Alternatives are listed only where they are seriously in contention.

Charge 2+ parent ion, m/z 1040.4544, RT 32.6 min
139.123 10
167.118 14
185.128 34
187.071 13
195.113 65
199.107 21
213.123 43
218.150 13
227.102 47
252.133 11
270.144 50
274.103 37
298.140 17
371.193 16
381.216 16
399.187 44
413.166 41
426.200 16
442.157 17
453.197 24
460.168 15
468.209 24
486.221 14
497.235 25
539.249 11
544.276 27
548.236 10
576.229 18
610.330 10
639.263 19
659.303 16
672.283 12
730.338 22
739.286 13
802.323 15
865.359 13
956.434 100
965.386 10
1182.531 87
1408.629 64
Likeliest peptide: (+42.01)-VAGESADPEPEPEADYYAK (90%)
Modifications: acetylation on the N-terminus
Calculated mass: 2078.8957 Da
Precursor mass error: -0.7 ppm
Share of listed intensity explained: 84%
Bond coverage: 12 of 18
From protein: Transforming growth factor beta-1 proprotein (Tgfb1, P04202)
Organism: Mus musculus
Measured neutral mass: 2078.894 Da
Peak annotations:
  218.15 y2
  381.22 y3
  544.28 y4
  659.30 y5
  730.34 y6
  956.43 y8
  1182.53 y10
  1408.63 y12
  213.12 b2
  270.14 b3
  399.19 b4
  486.22 b5
  672.28 b7
  195.11 b2-H2O
  252.13 b3-H2O
  468.21 b5-H2O
  539.25 b6-H2O
  185.13 a2
  371.19 a4
  187.07 int. GE
  199.11 int. PE-CO
  227.10 int. PE
  274.10 int. GES
  298.14 int. PEA
  413.17 int. ADPE
  453.20 int. PEPE
  576.23 int. PEADY
  639.26 int. PEPEAD

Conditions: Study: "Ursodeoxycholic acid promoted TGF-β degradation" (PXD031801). Organism of origin: Mus musculus. Recorded for this sample: strain: HEK293T; material: immunoprecipitate from cells. Protein digestion was performed with trypsin. Fragmentation by HCD; spectra measured on Orbitrap Fusion Lumos.